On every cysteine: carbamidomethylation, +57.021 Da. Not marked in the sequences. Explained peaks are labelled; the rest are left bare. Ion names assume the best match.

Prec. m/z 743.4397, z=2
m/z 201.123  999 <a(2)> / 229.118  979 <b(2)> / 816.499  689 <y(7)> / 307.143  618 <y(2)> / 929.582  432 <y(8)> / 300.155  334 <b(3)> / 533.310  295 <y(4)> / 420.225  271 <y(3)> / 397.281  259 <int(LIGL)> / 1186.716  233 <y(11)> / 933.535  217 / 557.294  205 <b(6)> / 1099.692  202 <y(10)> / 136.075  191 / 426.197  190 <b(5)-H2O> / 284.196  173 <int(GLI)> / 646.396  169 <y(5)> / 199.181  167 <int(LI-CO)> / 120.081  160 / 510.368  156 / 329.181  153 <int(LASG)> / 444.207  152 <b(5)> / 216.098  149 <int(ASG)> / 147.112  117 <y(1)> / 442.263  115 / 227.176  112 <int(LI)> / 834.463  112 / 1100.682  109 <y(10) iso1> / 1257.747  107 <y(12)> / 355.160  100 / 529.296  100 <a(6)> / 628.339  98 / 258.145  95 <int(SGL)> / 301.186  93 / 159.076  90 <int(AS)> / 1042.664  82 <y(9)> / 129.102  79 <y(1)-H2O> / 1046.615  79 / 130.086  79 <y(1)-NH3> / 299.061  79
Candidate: DLASGLIGLLLICK (70%); alternatively DIASGLIGLLLICK (30%)
Precursor neutral mass: 1484.865 Da

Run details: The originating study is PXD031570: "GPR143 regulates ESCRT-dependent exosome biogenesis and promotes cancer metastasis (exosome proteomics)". Sample organism: Homo sapiens. Conditions of this sample: strain: MCF7; material: exosomes. Spectra were acquired on Q Exactive.